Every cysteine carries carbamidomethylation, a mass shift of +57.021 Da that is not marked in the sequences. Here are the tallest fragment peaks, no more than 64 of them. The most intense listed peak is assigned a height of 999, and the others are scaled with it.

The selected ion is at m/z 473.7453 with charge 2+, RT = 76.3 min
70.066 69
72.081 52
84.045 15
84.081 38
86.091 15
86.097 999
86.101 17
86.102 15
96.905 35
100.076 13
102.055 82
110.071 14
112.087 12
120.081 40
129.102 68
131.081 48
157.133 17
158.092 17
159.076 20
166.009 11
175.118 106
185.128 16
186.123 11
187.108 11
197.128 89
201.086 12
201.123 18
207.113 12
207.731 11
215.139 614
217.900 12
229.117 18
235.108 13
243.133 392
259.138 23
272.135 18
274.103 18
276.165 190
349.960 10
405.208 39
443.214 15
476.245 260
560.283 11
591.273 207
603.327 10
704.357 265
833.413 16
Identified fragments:
175.12: y1
276.17: y2
405.21: y3
476.25: y4
591.27: y5
704.36: y6
243.13: b2
158.09: y1-NH3
259.14: y2-NH3
215.14: a2
201.09: int(AE)
201.12: int(LD-CO)
229.12: int(LD)
84.05: immonium E-H2O
86.10: immonium L/I
102.06: immonium E
112.09: immonium R-NH3
Likeliest peptide: LELDAETR (0.99)
PTMs: none
Monoisotopic mass: 945.4767 Da
Precursor mass error: -0.7 ppm
Intensity explained: 81%
Neutral mass: 945.476 Da
Termini: one end was not made by the enzyme
Stretches of unproven order: L1-E2

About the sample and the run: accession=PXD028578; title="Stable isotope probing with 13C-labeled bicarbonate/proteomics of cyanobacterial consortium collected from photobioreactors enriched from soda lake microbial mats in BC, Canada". Conditions of this sample: organism: cyanobacterial consortium (Candidatus Phormidium alkaliphilum with heterotrophic bacteria); material: cell pellet; treatment: 13C-bicarbonate (2% 13C); setting: stirred photobioreactor, 16:8 h light:dark. Digested with trypsin. Run on Q Exactive, fragmented with HCD.